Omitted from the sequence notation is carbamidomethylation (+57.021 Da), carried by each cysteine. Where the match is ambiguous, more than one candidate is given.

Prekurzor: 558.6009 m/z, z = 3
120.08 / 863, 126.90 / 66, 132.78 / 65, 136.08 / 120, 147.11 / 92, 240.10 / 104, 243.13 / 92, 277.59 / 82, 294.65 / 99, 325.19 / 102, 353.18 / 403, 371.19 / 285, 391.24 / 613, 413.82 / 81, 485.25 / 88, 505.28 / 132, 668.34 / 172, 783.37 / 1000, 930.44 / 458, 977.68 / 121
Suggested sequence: EQLLEMFDYNPFK
Confidence: 0.99
Other possibilities: none in contention
Monoisotopic mass: 1672.7807 Da; Matched intensity: 86%
Peaks accounted for:
120.08 / 863 F immonium, 126.90 / 66 n/a, 132.78 / 65 n/a, 136.08 / 120 Y immonium, 147.11 / 92 y1, 240.10 / 104 b2-H2O, 243.13 / 92 LE internal, 277.59 / 82 n/a, 294.65 / 99 n/a, 325.19 / 102 n/a, 353.18 / 403 b3-H2O, 371.19 / 285 b3, 391.24 / 613 y3, 413.82 / 81 n/a, 485.25 / 88 n/a, 505.28 / 132 y4, 668.34 / 172 y5, 783.37 / 1000 y6, 930.44 / 458 y7, 977.68 / 121 n/a

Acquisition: The study's record names Spodoptera frugiperda and Trichoplusia ni. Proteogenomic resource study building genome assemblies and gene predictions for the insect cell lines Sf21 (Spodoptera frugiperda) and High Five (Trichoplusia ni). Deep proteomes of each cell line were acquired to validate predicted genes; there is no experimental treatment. The sample: strain: High Five; material: cells; extract: tryptic peptides, high pH reversed-phase prefractionated; method: MaxQuant Andromeda peak list, HCD FTMS. The sample was digested using trypsin. Peaks come from MaxQuant's processed lists, in which most multiply charged fragments are given as 1+.